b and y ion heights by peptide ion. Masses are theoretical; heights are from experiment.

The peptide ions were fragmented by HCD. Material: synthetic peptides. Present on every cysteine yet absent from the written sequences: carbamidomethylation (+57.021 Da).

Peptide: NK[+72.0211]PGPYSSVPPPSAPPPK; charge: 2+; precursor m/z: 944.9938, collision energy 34
887.499=999 y(9)
438.271=648 y(4)
315.166=185 b(2)
341.218=176 y(3)
790.446=134 y(8)
1073.599=64 y(11)
1160.631=58 y(12)
1574.821=54 y(16)
244.166=51 y(2)
693.393=50 y(7)
787.914=47 y(16)(2+)
986.567=47 y(10)
412.219=37 b(3)
509.308=28 y(5)
444.253=27 y(9)(2+)
147.113=27 y(1)
1420.747=25 y(14)

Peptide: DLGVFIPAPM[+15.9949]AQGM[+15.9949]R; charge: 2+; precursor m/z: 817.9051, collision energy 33
990.450=999 y(9)
286.140=816 b(3)
385.208=620 b(4)
229.118=340 b(2)
532.277=310 b(5)
175.119=227 y(1)
411.683=194 y(7)(2+)
1250.602=139 y(11)
1103.534=117 y(10)
495.728=109 y(9)(2+)
822.360=109 y(7)
910.503=79 b(9)
645.361=51 b(6)
552.270=49 y(10)(2+)
675.339=48 y(12)(2+)
578.271=48 y(5)
893.397=40 y(8)
1406.692=35 y(13)
322.154=24 y(2)
447.202=23 y(8)(2+)

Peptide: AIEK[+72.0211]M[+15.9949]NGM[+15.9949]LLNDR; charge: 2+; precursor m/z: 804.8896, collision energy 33
404.189=999 y(3)
948.457=810 y(8)
517.273=727 y(4)
1095.492=566 y(9)
630.357=526 y(5)
175.119=513 y(1)
834.414=505 y(7)
185.128=490 b(2)
290.146=289 y(2)
1295.608=209 y(10)
514.287=208 b(4)
648.308=164 y(10)(2+)
777.392=164 y(6)
1424.651=151 y(11)
314.171=116 b(3)
1205.590=65 b(10)
832.387=55 b(7)
548.250=49 y(9)(2+)
661.323=48 b(5)
979.422=24 b(8)
712.829=23 y(11)(2+)
769.371=18 y(12)(2+)

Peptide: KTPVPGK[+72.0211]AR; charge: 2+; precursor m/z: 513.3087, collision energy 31
796.468=999 y(7)
600.346=894 y(5)
300.677=251 y(5)(2+)
230.150=172 b(2)
897.515=128 y(8)
398.737=126 y(7)(2+)
449.261=96 y(8)(2+)
175.119=95 y(1)
699.415=46 y(6)
503.294=31 y(4)
350.211=28 y(6)(2+)
246.156=17 y(2)
426.271=15 b(4)
446.272=6 y(3)
327.203=5 b(3)
780.461=2 b(7)

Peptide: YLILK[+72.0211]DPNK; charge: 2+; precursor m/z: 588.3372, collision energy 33
261.156=999 y(2)
147.113=249 y(1)
358.208=137 y(3)
277.155=110 b(2)
899.520=70 y(7)
786.436=61 y(6)
673.352=52 y(5)
473.235=27 y(4)
390.239=17 b(3)

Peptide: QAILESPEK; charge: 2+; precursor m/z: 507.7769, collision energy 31
702.367=999 y(6)
460.240=965 y(4)
147.113=956 y(1)
589.283=842 y(5)
373.208=741 y(3)
815.451=633 y(7)
200.103=406 b(2)
313.187=296 b(3)
886.488=187 y(8)
351.687=76 y(6)(2+)
276.155=51 y(2)
868.441=49 b(8)
295.145=34 y(5)(2+)
642.346=25 b(6)
426.271=21 b(4)

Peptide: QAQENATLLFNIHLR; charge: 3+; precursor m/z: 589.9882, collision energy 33
799.457=999 y(6)
912.541=680 y(7)
652.389=495 y(5)
425.262=326 y(3)
175.119=305 y(1)
1025.625=283 y(8)
288.203=211 y(2)
538.346=186 y(4)
400.232=176 y(6)(2+)
456.774=160 y(7)(2+)
328.162=152 b(3)
200.103=138 b(2)
1126.673=131 y(9)
1197.710=60 y(10)
213.135=59 y(3)(2+)
513.316=55 y(8)(2+)
743.332=54 b(7)
563.840=48 y(9)(2+)
571.247=42 b(5)

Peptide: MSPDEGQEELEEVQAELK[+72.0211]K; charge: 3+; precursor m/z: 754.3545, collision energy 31
660.393=999 y(5)
788.451=721 y(6)
589.356=558 y(4)
887.520=375 y(7)
460.313=337 y(3)
147.113=329 y(1)
1003.367=286 b(9)
219.080=284 b(2)
1145.605=215 y(9)
1016.562=214 y(8)
745.282=211 b(7)
1374.537=186 b(12)
347.229=173 y(2)
560.202=131 b(5)
1245.494=108 b(11)
1065.508=72 y(18)(2+)
573.306=43 y(9)(2+)
874.325=19 b(8)
431.159=13 b(4)

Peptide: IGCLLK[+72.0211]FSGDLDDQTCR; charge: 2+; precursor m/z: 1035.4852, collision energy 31
175.119=999 y(1)
444.228=655 b(4)
1079.442=588 y(9)
331.143=402 b(3)
171.113=224 b(2)
1048.550=190 b(9)
638.834=156 b(11)(2+)
757.428=81 b(6)
1513.659=54 y(12)
557.312=34 b(5)
1506.714=23 b(13)
907.394=15 y(7)
794.310=7 y(6)